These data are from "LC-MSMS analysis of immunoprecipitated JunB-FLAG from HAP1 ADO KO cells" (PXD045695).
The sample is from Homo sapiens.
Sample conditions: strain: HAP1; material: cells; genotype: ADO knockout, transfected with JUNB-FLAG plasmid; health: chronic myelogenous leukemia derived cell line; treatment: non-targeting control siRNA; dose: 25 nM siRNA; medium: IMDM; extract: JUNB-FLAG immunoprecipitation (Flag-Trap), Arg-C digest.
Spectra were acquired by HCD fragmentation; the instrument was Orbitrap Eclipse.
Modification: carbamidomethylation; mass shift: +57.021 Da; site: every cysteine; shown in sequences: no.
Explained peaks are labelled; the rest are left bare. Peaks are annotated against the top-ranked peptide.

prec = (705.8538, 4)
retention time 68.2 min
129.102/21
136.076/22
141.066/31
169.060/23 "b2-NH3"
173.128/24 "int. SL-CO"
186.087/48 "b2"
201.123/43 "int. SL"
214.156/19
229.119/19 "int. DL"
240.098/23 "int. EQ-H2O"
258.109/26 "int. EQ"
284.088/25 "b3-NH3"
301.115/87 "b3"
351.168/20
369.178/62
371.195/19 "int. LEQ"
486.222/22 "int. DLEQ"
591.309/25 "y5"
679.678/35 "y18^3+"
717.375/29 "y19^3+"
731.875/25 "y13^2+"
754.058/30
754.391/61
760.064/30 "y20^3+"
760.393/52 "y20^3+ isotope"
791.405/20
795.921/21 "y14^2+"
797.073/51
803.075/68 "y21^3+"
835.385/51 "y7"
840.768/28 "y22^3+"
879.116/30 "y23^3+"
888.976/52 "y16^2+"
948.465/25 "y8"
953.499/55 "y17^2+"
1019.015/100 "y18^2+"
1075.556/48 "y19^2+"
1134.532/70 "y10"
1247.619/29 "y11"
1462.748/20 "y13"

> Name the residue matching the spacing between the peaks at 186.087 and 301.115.
The separation is 115.028, consistent with aspartate (D) at residue mass 115.027.

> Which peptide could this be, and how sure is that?
ANDLEQIMESVKSKIGELEDESLSR (confidence 99%)

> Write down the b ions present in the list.
b2 and b3.